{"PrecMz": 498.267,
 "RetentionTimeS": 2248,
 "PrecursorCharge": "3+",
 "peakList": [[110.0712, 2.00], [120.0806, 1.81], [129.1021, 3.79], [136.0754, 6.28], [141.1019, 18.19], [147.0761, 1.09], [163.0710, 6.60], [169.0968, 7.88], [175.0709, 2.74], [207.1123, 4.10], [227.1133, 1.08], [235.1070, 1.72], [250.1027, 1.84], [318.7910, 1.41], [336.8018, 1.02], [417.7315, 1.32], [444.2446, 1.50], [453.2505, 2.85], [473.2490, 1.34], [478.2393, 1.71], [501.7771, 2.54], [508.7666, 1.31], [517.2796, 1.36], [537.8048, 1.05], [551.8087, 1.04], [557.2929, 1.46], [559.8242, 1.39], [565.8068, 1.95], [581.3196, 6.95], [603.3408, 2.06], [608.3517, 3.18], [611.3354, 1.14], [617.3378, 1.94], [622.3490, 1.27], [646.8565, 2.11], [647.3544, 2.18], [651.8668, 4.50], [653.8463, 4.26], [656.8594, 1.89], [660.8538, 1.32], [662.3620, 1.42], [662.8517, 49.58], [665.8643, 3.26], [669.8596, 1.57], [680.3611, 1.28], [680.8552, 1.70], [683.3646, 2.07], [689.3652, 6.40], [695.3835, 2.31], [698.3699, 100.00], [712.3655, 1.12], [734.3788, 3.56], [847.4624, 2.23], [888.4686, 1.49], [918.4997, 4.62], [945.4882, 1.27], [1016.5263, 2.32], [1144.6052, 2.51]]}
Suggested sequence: PAYSRALSRQLSSG
Probability: 99%
PTMs: none; Elemental formula: C63H105N21O21; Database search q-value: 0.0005; From protein: Heat shock protein beta-1 (HSPB1, P04792)
Peak assignments: Y immonium (136.0754), a2 (141.1019), SS-CO internal (147.0761), y2 (163.0710), b2 (169.0968), SS internal (175.0709), AY-CO internal (207.1123), AY internal (235.1070), y3 (250.1027), AYSR internal (478.2393), b9²⁺ (501.7771), y10²⁺ (537.8048), b10²⁺ (565.8068), y11²⁺ (581.3196), b11²⁺ (622.3490), y12-H2O²⁺ (653.8463), b12-H2O²⁺ (656.8594), y12²⁺ (662.8517), b12²⁺ (665.8643), y13-H2O²⁺ (689.3652), y13²⁺ (698.3699), y7 (734.3788), y8 (847.4624), y9 (918.4997), y11-NH3 (1144.6052)

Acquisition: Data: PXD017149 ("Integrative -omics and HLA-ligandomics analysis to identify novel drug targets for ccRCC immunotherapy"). Biological source: Homo sapiens. Experimental condition: material: tumor tissue; clinical group: clear cell renal cell carcinoma; extract: HLA class II peptides (Tü39 and L243 immunoprecipitation). Digestion: none; peptides measured without protease treatment. The measurements used LTQ Orbitrap as the mass spectrometer and HCD for fragmentation.